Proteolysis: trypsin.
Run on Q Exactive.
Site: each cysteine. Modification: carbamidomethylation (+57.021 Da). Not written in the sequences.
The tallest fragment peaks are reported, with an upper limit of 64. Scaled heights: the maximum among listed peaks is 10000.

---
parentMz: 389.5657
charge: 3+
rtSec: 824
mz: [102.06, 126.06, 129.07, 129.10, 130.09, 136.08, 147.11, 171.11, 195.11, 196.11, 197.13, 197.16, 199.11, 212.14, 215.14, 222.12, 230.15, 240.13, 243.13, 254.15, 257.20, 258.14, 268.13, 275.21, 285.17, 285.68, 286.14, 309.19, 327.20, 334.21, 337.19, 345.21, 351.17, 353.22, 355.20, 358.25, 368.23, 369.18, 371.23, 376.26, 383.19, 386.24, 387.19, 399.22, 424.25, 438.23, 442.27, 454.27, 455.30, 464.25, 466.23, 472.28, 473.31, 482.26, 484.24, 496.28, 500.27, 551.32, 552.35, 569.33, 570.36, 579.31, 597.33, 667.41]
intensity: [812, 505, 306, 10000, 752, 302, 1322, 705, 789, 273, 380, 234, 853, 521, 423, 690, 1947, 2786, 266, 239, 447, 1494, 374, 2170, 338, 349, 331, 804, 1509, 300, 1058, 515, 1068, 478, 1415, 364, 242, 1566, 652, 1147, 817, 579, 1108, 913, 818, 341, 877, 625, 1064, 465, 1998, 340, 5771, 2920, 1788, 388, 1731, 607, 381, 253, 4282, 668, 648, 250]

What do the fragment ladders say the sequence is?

Precursor neutral mass is 1165.675 Da (m/z 389.5657, charge state 3+).

y ladder, starting at 19.018 for water plus a proton, read from the C-terminus:
y1 147.11: +128.09 = K
y2 275.21: +128.10 = K
y3 376.26: +101.05 = T
y4 473.31: +97.05 = P
y5 570.36: +97.05 = P
y6 667.41: +97.05 = P
Remainder from the last y ion to MH+: 499.27 = an unassigned stretch

From a start of one proton (1.007), the b ions read from the N-terminal end:
b2 258.14: +257.13 = a gap that fits A + W, or E + K, or R + T (order open)
b3 387.19: +129.05 = E
b4 500.27: +113.08 = L/I
b5 597.33: +97.06 = P

Combined: [257.13 Da]ELPPPTKK. These steps give only the mass of each gap. I and L are not distinguished.

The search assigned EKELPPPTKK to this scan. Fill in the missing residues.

EK weighs 257.138, for the gap of 257.13.
The peptide's calculated mass is 1165.671 Da.

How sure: 0.99
Explained peaks: a1 at 102.06 | y1-H2O at 129.10 | y1-NH3 at 130.09 | y1 at 147.11 | PT-CO internal at 171.11 | PP internal at 195.11 | PT internal at 199.11 | EL-CO internal at 215.14 | a2 at 230.15 | b2-H2O at 240.13 | EL internal at 243.13 | y2-H2O at 257.20 | b2 at 258.14 | y2 at 275.21 | y5^2 at 285.68 | PTK-H2O internal at 309.19 | PTK internal at 327.20 | y6^2 at 334.21 | KEL-H2O internal at 353.22 | y3-H2O at 358.25 | b3-H2O at 369.18 | KEL internal at 371.23 | y3 at 376.26 | b3 at 387.19 | PPTK internal at 424.25 | b8-NH3^2 at 438.23 | y4-H2O at 455.30 | a4 at 472.28 | y4 at 473.31 | b4-H2O at 482.26 | b4 at 500.27 | a5 at 569.33 | y5 at 570.36 | b5-H2O at 579.31 | b5 at 597.33 | y6 at 667.41